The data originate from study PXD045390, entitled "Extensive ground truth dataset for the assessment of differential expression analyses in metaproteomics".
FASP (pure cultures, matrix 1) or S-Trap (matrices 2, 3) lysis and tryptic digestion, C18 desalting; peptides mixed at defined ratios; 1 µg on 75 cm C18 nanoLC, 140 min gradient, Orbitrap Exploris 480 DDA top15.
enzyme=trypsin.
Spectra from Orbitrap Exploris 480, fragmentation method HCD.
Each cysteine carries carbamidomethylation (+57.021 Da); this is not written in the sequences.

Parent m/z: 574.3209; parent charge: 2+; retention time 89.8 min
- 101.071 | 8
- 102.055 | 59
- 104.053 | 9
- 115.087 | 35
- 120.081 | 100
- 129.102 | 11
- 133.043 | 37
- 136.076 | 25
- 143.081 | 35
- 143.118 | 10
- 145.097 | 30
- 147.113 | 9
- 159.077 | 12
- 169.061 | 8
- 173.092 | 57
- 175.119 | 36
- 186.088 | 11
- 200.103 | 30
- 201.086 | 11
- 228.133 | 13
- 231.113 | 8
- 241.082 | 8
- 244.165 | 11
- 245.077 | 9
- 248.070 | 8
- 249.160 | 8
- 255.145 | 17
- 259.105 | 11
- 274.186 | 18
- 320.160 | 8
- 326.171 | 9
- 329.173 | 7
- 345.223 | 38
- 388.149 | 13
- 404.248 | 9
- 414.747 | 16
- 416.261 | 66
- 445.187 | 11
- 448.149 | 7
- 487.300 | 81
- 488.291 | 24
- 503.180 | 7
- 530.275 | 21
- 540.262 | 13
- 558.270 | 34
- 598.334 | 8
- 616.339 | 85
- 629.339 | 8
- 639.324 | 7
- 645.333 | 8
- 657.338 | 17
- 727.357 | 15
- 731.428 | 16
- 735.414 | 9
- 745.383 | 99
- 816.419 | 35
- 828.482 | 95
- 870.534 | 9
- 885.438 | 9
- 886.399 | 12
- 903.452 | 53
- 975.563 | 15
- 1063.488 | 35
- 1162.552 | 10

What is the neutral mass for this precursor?
Using (m/z − 1.00728) × 2, the mass is 1146.627 Da.

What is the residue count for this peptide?
The peptide has 11 residues.

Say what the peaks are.
120.081 immonium F, 129.102 y1-H2O+, 145.097 a2+, 147.113 y1+, 173.092 b2+, 320.160 b3+, 326.171 int PDI, 404.248 y4+, 414.747 y8++, 731.428 y7+, 828.482 y8+, 975.563 y9+

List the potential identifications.
TAFPDIVTGVK
P(correct): 0.99
Probably mixed in: AAGMGGIVCSAEEAAAVR [z=3] - 143.081 b2+, 175.119 y1+, 200.103 b3+, 274.186 y2+, 345.223 y3+, 416.261 y4+, 445.187 b6+, 487.300 y5+, 558.270 b7+, 616.339 y6+, 657.338 b8+, 745.383 y7+, 816.419 y8+, 903.452 y9+, 1063.488 y10+, 1162.552 y11+